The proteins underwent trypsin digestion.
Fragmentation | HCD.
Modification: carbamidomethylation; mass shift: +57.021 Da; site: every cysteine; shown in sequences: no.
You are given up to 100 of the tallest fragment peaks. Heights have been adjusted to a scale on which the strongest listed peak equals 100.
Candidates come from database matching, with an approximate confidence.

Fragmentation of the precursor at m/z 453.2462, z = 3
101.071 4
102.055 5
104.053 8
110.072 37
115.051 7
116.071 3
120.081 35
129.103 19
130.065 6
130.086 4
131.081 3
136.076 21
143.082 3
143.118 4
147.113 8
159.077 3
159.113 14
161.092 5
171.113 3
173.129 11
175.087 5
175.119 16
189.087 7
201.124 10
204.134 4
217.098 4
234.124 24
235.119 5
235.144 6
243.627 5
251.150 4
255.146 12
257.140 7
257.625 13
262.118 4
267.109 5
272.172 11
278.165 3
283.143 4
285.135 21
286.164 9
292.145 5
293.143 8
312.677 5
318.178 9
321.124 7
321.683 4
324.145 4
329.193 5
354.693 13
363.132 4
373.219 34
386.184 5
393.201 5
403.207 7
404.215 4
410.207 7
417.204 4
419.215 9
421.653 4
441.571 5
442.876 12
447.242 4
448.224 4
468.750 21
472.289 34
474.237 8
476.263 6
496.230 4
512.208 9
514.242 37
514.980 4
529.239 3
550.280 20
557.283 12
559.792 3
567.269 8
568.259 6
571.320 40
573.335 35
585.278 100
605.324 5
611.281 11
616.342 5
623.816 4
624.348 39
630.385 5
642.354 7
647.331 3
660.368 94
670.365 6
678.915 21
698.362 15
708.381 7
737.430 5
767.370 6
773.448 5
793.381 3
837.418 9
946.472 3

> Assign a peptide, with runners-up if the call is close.
HFTQALSTVTPR, 99%

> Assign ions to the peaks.
| m/z | ion |
|---|---|
| 101.071 | Imm-Q |
| 110.072 | Imm-H |
| 120.081 | Imm-F |
| 161.092 | int. ST-CO |
| 173.129 | int. LS-CO |
| 175.119 | y1 |
| 189.087 | int. ST |
| 201.124 | int. LS |
| 255.146 | y2-NH3 |
| 257.140 | a2 |
| 257.625 | b4(2+) |
| 272.172 | y2 |
| 278.165 | y5-H2O(2+) |
| 285.135 | b2 |
| 293.143 | b5(2+) |
| 321.683 | y6-H2O(2+) |
| 373.219 | y3 |
| 386.184 | b3 |
| 393.201 | b7(2+) |
| 447.242 | p-H2O(3+) |
| 472.289 | y4 |
| 496.230 | b4-H2O |
| 514.242 | b4 |
| 557.283 | a5 |
| 567.269 | b5-H2O |
| 573.335 | y5 |
| 585.278 | b5 |
| 642.354 | y6-H2O |
| 660.368 | y6 |
| 670.365 | a6 |
| 698.362 | b6 |
| 773.448 | y7 |

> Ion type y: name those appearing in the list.
y1, y2, y3, y4, y5, y6 and y7.

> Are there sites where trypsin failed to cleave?
None present.